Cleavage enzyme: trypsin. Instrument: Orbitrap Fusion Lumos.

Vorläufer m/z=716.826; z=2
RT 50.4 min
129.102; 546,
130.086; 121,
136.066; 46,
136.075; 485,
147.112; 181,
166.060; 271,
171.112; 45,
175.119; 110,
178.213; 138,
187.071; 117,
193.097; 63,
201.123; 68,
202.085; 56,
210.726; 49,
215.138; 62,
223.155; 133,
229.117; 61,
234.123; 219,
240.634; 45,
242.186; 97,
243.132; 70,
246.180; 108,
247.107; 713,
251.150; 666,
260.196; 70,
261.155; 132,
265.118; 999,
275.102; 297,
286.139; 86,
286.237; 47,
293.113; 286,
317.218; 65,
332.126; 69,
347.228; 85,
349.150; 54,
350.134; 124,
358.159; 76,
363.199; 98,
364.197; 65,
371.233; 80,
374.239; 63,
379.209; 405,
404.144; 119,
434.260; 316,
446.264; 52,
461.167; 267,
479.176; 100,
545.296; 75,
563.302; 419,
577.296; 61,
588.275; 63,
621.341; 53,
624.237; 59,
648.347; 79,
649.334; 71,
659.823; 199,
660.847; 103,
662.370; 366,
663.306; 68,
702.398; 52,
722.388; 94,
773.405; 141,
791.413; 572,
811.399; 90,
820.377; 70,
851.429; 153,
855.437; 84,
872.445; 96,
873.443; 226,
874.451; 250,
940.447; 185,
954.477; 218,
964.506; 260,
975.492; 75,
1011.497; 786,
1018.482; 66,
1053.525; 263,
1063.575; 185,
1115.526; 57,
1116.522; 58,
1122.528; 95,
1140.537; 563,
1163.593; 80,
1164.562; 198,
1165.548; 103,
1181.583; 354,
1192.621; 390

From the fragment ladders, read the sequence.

The neutral mass of the precursor (m/z 716.826, 2+) is 1431.637 Da.

Stepping through the y ions from the C-terminus, beginning from water plus a proton (19.018):
y1 147.112: +128.094 = K
y2 260.196: +113.084 = L/I
y3 347.228: +87.032 = S
y4 434.260: +87.032 = S
y5 563.302: +129.042 = E
y6 662.370: +99.068 = V
y7 791.413: +129.043 = E
y8 954.477: +163.064 = Y
y9 1011.497: +57.020 = G
y10 1140.537: +129.040 = E
What remains between the final y ion and the whole peptide (MH+)? 292.11 = a gap that fits E + Y (order open)

b series, read from the N-terminus, starting from a proton (1.007):
b2 293.113: +292.106 = a gap that fits E + Y (order open)
b? 479.176: +186.063 = a gap that fits W, or A + D, or E + G (order open)

So far the sequence reads [292.106]EGYEVESSLK, with masses in place of the unread parts. Each L may be isoleucine.

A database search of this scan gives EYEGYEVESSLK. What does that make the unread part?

EY accounts for the 292.106 gap (calc. 292.106).
Its calculated mass is 1431.641 Da, and the precursor gives 1431.637.

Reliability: very high
Explained peaks: 129.10 [y1-H2O], 130.09 [y1-NH3], 136.08 [imm. Y], 147.11 [y1], 187.07 [EG internal], 201.12 [SL internal], 229.12 [EV internal], 260.20 [y2], 265.12 [a2], 275.10 [b2-H2O], 293.11 [b2], 332.13 [YEG-H2O internal], 347.23 [y3], 350.13 [YEG internal], 358.16 [EVE internal], 404.14 [b3-H2O], 434.26 [y4], 461.17 [b4-H2O], 479.18 [b4], 545.30 [y5-H2O], 563.30 [y5], 662.37 [y6], 773.41 [y7-H2O], 791.41 [y7], 954.48 [y8], 1011.50 [y9], 1122.53 [y10-H2O], 1140.54 [y10]
Probably mixed in: LKEVLEYNAIGGK/2 at m/z 717.40, with 242.19 [b2], 261.16 [y3], 374.24 [y4], 851.43 [y8], 964.51 [y9], 1063.58 [y10], 1192.62 [y11]